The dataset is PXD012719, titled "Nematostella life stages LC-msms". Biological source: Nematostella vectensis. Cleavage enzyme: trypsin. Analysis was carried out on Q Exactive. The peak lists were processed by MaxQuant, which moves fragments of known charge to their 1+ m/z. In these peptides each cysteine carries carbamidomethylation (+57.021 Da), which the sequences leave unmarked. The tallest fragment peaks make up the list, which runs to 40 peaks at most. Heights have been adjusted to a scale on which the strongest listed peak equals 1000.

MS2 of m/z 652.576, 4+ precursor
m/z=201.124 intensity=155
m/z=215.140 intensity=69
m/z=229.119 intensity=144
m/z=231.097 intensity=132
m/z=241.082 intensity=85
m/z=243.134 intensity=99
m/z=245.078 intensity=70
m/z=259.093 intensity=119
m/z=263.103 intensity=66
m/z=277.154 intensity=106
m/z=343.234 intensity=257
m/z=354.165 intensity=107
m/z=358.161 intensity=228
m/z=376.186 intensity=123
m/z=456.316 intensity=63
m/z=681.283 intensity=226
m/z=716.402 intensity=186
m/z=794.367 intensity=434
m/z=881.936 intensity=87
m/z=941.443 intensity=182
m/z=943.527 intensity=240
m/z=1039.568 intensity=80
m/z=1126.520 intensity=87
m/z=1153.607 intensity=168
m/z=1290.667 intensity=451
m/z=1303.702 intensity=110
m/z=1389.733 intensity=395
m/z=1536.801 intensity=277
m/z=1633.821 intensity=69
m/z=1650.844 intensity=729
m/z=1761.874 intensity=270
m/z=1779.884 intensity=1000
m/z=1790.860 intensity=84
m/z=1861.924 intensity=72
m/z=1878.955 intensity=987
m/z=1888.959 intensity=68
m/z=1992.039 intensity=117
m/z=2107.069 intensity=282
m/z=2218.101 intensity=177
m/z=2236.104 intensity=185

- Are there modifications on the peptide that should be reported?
  Modifications to report: none.

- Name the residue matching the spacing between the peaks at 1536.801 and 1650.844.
  Observed difference: 114.043. Matching residue: asparagine (N). Residue mass: 114.043.

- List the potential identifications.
  EELEDIVENFVHNGPRPASEGIR
Conf.: very strong, 99%
Alternatives: none in contention

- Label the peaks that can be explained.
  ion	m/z
internal DI-28	201.124
internal EL-28	215.140
internal DI	229.119
a2	231.097
b2-18	241.082
internal EL	243.134
internal ED	245.078
b2	259.093
b3-18	354.165
internal LED	358.161
y16-17^2	881.936
y10	1039.568
y11	1153.607
y12	1290.667
y13	1389.733
y14	1536.801
y15-17	1633.821
y15	1650.844
y16-18	1761.874
y16	1779.884
y17-17	1861.924
y17	1878.955
y18	1992.039
y19	2107.069
y20-18	2218.101
y20	2236.104

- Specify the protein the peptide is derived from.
  Class II aldolase/adducin N-terminal domain-containing protein (NEMVEDRAFT_v1g99928, A7S0I1), residues 26 to 48.

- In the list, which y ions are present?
  y10, y11, y12, y13, y14, y15, y16, y17, y18, y19 and y20.

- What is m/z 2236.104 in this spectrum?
  m/z 2236.104 is labelled y20, which refers to the last 20 residues (EDIVENFVHNGPRPASEGIR), charge 1+.